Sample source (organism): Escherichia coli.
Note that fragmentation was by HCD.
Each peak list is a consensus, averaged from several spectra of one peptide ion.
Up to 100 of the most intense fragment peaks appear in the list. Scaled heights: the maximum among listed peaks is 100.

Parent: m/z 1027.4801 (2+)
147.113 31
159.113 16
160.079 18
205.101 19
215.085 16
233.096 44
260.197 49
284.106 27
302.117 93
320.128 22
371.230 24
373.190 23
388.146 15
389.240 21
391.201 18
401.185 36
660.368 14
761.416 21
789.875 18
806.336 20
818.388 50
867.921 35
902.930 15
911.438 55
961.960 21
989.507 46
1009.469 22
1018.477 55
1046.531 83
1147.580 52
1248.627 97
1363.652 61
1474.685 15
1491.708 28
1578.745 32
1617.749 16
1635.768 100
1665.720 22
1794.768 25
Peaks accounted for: 147.113: y1 +K, 260.197: y2 +L, 389.240: y3 +E, 660.368: y5 +RD, 761.416: y6 +T, 989.507: y8 +PM, 1046.531: y9 +G, 1147.580: y10 +T, 1248.627: y11 +T, 1363.652: y12 +D, 1491.708: y13 +Q, 1578.745: y14 +S, 789.875: y14^2, 1635.768: y15 +G, 818.388: y15^2, 867.921: y16^2 +V, 911.438: y17^2 +S, 961.960: y18^2 +T, 233.096: b2 +MT, 320.128: b3 +S, 806.336: b8, 1665.720: b16, 1794.768: b17 +E, 371.230: y3-H2O, 1474.685: y13-NH3, 1617.749: y15-H2O, 902.930: y17-NH3^2, 215.085: b2-H2O, 302.117: b3-H2O, 401.185: b4-H2O, 205.101: a2, 1018.477: prec-H2O^2, 388.146: internal GSQD
Suggested sequence: MTSVGSQDTTGPMTRDELK (confidence 0.99)
Taxon: Escherichia coli